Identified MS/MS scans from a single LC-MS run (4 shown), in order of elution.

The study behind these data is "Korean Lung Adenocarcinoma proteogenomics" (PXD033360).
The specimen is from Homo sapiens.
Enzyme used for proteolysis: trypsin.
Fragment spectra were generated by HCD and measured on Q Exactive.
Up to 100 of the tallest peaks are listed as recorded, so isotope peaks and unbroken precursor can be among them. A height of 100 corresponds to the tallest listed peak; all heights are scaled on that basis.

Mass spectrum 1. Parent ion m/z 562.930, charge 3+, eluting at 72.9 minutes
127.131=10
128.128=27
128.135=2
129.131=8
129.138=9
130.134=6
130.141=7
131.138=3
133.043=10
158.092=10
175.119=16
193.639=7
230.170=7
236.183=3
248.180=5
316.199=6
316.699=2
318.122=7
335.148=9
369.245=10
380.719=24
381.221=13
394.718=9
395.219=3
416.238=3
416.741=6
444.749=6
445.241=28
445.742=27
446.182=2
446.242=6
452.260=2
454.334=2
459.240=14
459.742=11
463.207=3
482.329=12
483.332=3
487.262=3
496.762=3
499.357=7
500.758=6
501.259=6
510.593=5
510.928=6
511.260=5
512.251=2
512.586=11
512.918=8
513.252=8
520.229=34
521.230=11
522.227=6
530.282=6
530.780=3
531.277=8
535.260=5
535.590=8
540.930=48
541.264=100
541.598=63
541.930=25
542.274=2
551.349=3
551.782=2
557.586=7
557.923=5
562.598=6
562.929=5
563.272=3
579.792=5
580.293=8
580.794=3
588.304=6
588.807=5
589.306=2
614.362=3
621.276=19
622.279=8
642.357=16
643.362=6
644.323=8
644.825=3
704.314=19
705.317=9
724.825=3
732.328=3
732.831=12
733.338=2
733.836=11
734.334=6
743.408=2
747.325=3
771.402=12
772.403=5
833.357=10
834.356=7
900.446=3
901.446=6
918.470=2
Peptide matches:
- (+229.16)-RLC(+57.02)EEM(+15.99)TGQC(+57.02)R selected as M+2	0.99
Mods: a TMT 6/10/11-plex tag on the N-terminus, carbamidomethylation on C3, oxidation on M6 and carbamidomethylation on C10 | Precursor neutral mass: 1685.768 Da (M+2 peak)
Peak assignments: 541.26 (parent-CH4SO³⁺ M+1), 541.60 (parent-CH4SO³⁺ M+2), 540.93 (parent-CH4SO³⁺), 520.23 (y4), 128.13 (reporter ion), 541.93 (parent-CH4SO³⁺ M+3), 621.28 (y5), 704.31 (y6-CH4SO), 175.12 (y1), 642.36 (b3-NH3), 459.24 (b5²⁺), 771.40 (b4-NH3), 482.33 (b2-NH3), 521.23 (y4 M+1), 459.74 (b5²⁺ M+1), 833.36 (y7-CH4SO), 127.13 (reporter ion), 158.09 (y1-NH3), 133.04 (imm. C(cam)), 394.72 (b4²⁺), 129.14 (reporter ion), 705.32 (y6-CH4SO M+1), 335.15 (y2), 622.28 (y5 M+1), 129.13 (reporter ion), 318.12 (y2-NH3), 499.36 (b2), 230.17 (whole tag), 193.64 (b1²⁺), 130.14 (reporter ion), 834.36 (y7-CH4SO M+1), 130.13 (reporter ion), 643.36 (b3-NH3 M+1), 901.45 (b5-NH3 M+1), 772.40 (b4-NH3 M+1), 463.21 (y3), 483.33 (b2-NH3 M+1), 900.45 (b5-NH3), 395.22 (b4²⁺ M+1), 747.33 (b10-NH3²⁺), 131.14 (reporter ion), 446.18 (y3-NH3), 128.14 (reporter ion)

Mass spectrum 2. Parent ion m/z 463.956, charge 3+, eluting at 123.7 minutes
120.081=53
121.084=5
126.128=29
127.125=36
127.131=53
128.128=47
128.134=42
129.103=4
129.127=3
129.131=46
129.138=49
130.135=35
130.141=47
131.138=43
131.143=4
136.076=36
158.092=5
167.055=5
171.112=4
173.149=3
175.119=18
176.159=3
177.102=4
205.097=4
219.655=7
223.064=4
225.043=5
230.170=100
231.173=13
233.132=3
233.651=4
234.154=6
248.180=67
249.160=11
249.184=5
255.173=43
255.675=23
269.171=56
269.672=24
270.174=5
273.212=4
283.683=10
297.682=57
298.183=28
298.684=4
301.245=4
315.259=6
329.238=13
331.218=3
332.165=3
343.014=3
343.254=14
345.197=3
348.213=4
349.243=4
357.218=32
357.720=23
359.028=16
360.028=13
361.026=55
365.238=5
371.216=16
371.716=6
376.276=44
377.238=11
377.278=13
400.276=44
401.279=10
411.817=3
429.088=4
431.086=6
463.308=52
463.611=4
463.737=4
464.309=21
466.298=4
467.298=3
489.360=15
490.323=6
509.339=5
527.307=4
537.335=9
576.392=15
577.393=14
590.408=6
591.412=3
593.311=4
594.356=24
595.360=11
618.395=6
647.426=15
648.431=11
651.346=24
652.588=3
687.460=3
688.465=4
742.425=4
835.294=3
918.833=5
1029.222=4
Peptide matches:
- (+229.16)-IGHGFALSK(+229.16) selected as M+2	0.95
- (+229.16)-IGHGFASLK(+229.16) selected as M+2	0.05
Mods: a TMT 6/10/11-plex tag on the N-terminus and a TMT 6/10/11-plex tag on K9 | Precursor neutral mass: 1388.846 Da (M+2 peak)
Peak assignments (top candidate): 230.17 (whole tag), 297.68 (b4²⁺), 269.17 (b3²⁺), 120.08 (imm. F), 127.13 (reporter ion), 129.14 (reporter ion), 130.14 (reporter ion), 128.13 (reporter ion), 129.13 (reporter ion), 376.28 (y1), 400.28 (b2), 131.14 (reporter ion), 128.13 (reporter ion), 127.13 (reporter ion), 130.14 (reporter ion), 126.13 (reporter ion), 298.18 (b4²⁺ M+1), 269.67 (b3²⁺ M+1), 594.36 (b4), 371.22 (b5²⁺), 576.39 (y3), 647.43 (y4), 343.25 (b1), 577.39 (y3 M+1), 231.17 (whole tag M+1), 377.28 (y1 M+1), 648.43 (y4 M+1), 595.36 (b4 M+1), 401.28 (b2 M+1), 537.34 (b3), 315.26 (a1), 371.72 (b5²⁺ M+1), 270.17 (b3²⁺ M+2), 509.34 (a3), 121.08 (imm. F M+1), 298.68 (b4²⁺ M+2), 131.14 (reporter ion), 129.13 (reporter ion)

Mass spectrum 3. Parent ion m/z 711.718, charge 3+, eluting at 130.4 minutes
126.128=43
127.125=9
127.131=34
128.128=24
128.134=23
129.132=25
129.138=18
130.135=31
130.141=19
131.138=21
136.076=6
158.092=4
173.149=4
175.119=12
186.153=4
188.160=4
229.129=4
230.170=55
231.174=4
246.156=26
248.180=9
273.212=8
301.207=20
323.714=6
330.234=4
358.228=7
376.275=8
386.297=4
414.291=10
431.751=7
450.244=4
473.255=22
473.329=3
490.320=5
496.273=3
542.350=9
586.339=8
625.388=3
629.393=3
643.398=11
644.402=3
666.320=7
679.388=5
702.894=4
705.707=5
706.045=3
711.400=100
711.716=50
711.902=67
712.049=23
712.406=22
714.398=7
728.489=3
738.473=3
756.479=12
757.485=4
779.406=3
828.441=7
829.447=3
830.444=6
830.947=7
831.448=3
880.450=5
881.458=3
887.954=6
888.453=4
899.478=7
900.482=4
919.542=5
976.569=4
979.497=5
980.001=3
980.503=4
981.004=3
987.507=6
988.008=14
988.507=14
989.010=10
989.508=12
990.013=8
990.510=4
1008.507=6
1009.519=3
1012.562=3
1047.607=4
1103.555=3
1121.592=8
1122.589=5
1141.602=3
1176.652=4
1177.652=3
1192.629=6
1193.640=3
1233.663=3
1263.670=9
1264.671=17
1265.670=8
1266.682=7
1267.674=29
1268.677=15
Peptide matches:
- (+229.16)-QDLQNALEESERNK(+229.16) selected as M+1	0.99
Mods: a TMT 6/10/11-plex tag on the N-terminus and a TMT 6/10/11-plex tag on K14 | Precursor neutral mass: 2132.132 Da (M+1 peak)
Peak assignments: 230.17 (whole tag), 126.13 (reporter ion), 127.13 (reporter ion), 130.14 (reporter ion), 129.13 (reporter ion), 128.13 (reporter ion), 128.13 (reporter ion), 473.26 (b2), 131.14 (reporter ion), 130.14 (reporter ion), 129.14 (reporter ion), 127.13 (reporter ion), 376.28 (y1), 586.34 (b3), 828.44 (b5), 431.75 (y5²⁺), 714.40 (b4), 899.48 (b6), 830.95 (y12²⁺ M+1), 358.23 (b1), 830.44 (y12²⁺), 323.71 (y3²⁺), 887.95 (y13²⁺), 705.71 (parent-NH3³⁺), 490.32 (y2), 231.17 (whole tag M+1), 330.23 (a1), 888.45 (y13²⁺ M+1), 900.48 (b6 M+1), 829.45 (b5 M+1), 629.39 (y3-NH3), 496.27 (y6²⁺), 1012.56 (b7), 706.05 (parent-NH3³⁺ M+1), 1103.56 (y7-NH3), 1233.66 (y8), 831.45 (y12²⁺ M+2), 1141.60 (b8)

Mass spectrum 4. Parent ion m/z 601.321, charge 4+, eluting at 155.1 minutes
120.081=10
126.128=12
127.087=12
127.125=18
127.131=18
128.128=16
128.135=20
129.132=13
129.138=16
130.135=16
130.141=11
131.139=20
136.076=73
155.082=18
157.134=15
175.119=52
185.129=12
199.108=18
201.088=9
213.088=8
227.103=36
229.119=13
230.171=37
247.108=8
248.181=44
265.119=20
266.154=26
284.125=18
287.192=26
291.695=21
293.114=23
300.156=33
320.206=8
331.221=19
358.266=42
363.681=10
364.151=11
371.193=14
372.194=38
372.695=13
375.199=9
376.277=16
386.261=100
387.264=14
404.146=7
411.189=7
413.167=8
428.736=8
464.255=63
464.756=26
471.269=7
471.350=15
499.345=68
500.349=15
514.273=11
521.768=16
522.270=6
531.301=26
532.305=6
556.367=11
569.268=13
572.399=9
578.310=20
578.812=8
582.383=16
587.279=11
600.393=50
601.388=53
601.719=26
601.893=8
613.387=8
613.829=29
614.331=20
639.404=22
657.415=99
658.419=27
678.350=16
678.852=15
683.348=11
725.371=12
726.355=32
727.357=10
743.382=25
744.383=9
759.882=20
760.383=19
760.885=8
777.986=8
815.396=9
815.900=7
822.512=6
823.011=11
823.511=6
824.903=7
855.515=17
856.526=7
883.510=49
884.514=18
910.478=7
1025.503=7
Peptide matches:
- (+229.16)-GVLTGPEYEALDALPDAERR selected as M+1	0.99
Mods: a TMT 6/10/11-plex tag on the N-terminus | Precursor neutral mass: 2401.255 Da (M+1 peak)
Peak assignments: 386.26 (b2), 657.42 (b5), 136.08 (imm. Y), 499.35 (b3), 464.26 (y8²⁺), 175.12 (y1), 883.51 (b7), 358.27 (a2), 372.19 (y6²⁺), 230.17 (whole tag), 227.10 (internal-PE), 300.16 (internal-ALD), 726.36 (y6-NH3), 613.83 (y11²⁺), 658.42 (b5 M+1), 531.30 (y4), 464.76 (y8²⁺ M+1), 287.19 (b1), 266.15 (y4²⁺), 743.38 (y6), 293.11 (internal-EY), 639.40 (b5-H2O), 265.12 (internal-EY-CO), 578.31 (y10²⁺), 759.88 (y13²⁺), 131.14 (reporter ion), 128.14 (reporter ion), 614.33 (y11²⁺ M+1), 331.22 (y2), 760.38 (y13²⁺ M+1), 127.13 (reporter ion), 155.08 (internal-GP), 199.11 (internal-PE-CO), 284.13 (internal-GPE), 884.51 (b7 M+1), 127.13 (reporter ion), 855.52 (a7), 521.77 (y9²⁺), 678.35 (y12²⁺), 129.14 (reporter ion), 582.38 (b4-H2O), 128.13 (reporter ion), 130.14 (reporter ion), 157.13 (internal-AL-CO), 471.35 (a3), 500.35 (b3 M+1), 678.85 (y12²⁺ M+1), 387.26 (b2 M+1), 371.19 (internal-ALDA), 129.13 (reporter ion), 569.27 (internal-PDAER), 229.12 (internal-LD), 372.70 (y6²⁺ M+1), 185.13 (internal-AL), 126.13 (reporter ion), 127.09 (internal-GP-CO), 725.37 (y6-H2O), 514.27 (y4-NH3), 130.14 (reporter ion), 364.15 (internal-YEA), 363.68 (y6-NH3²⁺), 727.36 (y6-NH3 M+1), 815.40 (y14-H2O²⁺), 744.38 (y6 M+1), 201.09 (internal-EA), 578.81 (y10²⁺ M+1), 760.89 (y13²⁺ M+2), 413.17 (internal-PDAE), 213.09 (internal-PD), 428.74 (y7²⁺), 1025.50 (y9-NH3), 815.90 (y14-H2O²⁺ M+1), 856.53 (a7 M+1), 910.48 (y8-NH3), 522.27 (y9²⁺ M+1), 532.31 (y4 M+1)